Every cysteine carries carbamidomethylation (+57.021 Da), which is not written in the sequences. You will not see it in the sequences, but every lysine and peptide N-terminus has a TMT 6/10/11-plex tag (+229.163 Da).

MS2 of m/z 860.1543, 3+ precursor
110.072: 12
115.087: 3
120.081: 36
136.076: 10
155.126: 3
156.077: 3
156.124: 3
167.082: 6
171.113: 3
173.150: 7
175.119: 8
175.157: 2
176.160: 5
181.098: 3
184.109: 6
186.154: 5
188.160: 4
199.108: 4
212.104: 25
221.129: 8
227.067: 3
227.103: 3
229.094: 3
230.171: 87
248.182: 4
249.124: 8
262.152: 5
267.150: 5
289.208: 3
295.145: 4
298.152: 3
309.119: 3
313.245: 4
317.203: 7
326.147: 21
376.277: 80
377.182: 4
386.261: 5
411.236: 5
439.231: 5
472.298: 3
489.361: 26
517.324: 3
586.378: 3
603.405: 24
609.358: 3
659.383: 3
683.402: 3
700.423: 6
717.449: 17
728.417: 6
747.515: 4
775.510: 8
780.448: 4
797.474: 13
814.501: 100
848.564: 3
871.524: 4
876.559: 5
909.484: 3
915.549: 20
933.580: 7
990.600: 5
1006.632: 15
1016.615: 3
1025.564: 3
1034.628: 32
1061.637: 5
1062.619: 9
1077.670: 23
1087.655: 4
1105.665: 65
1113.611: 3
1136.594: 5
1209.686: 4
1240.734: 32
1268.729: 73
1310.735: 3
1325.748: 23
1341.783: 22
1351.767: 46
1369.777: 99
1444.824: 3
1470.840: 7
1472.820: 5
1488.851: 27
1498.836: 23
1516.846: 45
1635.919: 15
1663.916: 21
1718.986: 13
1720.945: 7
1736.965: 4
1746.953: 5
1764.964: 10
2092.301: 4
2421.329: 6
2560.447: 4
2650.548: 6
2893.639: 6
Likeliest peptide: STKTGTAYTFFTPNNIK (99%)
Modified residues: only the fixed ones
Share of listed intensity explained: 83%
Bonds covered: 15 of 16
Protein match: Probable ATP-dependent RNA helicase DDX5 (DDX5, P17844)
Location: 435-451
Organism: Homo sapiens
Observed mass: 2577.441 Da
Stretches of unproven order: T2-K3
Peaks accounted for:
y1 +K 376.277
y2 +I 489.361
y3 +N 603.405
y4 +N 717.449
y5 +P 814.501
y6 +T 915.549
y7 +F 1062.619
y8 +F 1209.686
y9 +T 1310.735
b1 +S 317.203
b3 +TK 775.510
b4 +T 876.559
b5 +G 933.580
b6 +T 1034.628
b7 +A 1105.665
b8 +Y 1268.729
b9 +T 1369.777
b10 +F 1516.846
b11 +F 1663.916
b12 +T 1764.964
y3-NH3 586.378
y4-NH3 700.423
y5-NH3 797.474
b6-H2O 1016.615
b7-H2O 1087.655
b9-H2O 1351.767
b10-H2O 1498.836
b12-H2O 1746.953
a1 289.208
a3 747.515
a4 848.564
a6 1006.632
a7 1077.670
a8 1240.734
a9 1341.783
a10 1488.851
a11 1635.919
a12 1736.965
internal TP-CO 171.113
internal TP-H2O 181.098
internal PN-CO 184.109
internal TP 199.108
internal PN 212.104
internal TF-CO 221.129
internal NN 229.094
internal TF 249.124
internal FF-CO 267.150
internal FF 295.145
internal PNN 326.147
internal PNNI 439.231
imm(F) 120.081
imm(Y) 136.076
tag ion 230.171

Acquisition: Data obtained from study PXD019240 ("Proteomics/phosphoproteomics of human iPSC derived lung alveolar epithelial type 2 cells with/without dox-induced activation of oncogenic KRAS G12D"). The origin of the sample is Homo sapiens. Conditions of this sample: strain: iPSC line with NKX2-1 GFP and SFTPC tdTomato reporters; material: iPSC-derived alveolar epithelial type 2 cells; genotype: doxycycline-inducible KRAS G12D in AAVS1; extract: whole proteome; tmt mix: doxycycline vs vehicle. Cleavage enzyme: trypsin. Spectra were acquired on Q Exactive HF-X. Fragments with a clear isotope pattern were recalculated as singly charged ions.